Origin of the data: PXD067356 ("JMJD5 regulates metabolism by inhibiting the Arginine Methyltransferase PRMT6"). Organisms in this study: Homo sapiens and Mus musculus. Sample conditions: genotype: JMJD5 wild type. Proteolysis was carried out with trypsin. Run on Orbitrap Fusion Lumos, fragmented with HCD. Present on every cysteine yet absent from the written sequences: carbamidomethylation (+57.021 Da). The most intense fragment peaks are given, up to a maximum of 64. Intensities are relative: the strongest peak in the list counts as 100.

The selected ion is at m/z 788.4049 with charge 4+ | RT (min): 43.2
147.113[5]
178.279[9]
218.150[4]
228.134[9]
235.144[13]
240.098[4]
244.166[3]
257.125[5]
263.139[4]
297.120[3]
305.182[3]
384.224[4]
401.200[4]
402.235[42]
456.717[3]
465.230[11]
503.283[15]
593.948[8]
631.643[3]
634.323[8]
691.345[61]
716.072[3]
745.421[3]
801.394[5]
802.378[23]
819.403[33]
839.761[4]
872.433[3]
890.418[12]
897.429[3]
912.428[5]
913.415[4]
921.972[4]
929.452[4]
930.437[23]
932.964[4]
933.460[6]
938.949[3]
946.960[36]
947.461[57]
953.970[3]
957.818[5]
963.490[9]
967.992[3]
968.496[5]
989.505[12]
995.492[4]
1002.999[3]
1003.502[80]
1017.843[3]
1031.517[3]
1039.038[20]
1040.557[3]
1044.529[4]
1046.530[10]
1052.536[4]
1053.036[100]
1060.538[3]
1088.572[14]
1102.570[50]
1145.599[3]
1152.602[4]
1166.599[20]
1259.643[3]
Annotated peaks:
147.113 y1 +K
218.150 y2 +A
305.182 y3 +S
402.235 y4 +P
503.283 y5 +T
634.323 y6 +M
691.345 y7 +G
819.403 y8 +Q
947.461 y9 +Q
1046.530 y10 +V
1145.599 y11 +V
963.490 y25+++
1017.843 y26+++ +Y
263.139 b2 +VY
890.418 b14++
593.948 b14+++
946.960 b15++ +L
631.643 b15+++
1003.502 b16++ +I
1053.036 b17++ +V
1102.570 b18++ +V
1166.599 b19++ +Q
839.761 b21+++ +QG
384.224 y4-H2O
801.394 y8-H2O
802.378 y8-NH3
401.200 y8-H2O++
929.452 y9-H2O
930.437 y9-NH3
465.230 y9-H2O++
1044.529 b17-NH3++
235.144 a2
228.134 internal NI
257.125 internal QQ
Leading candidate: VYCQRMQEENITRALIVVQQGMTPSAK, 99%
Elemental formula: C133H224N40O42S3; Precursor error: +3.8 ppm; Explained intensity: 82%; Precursor neutral mass: 3149.590 Da; Residues the ladder does not order: C3-A14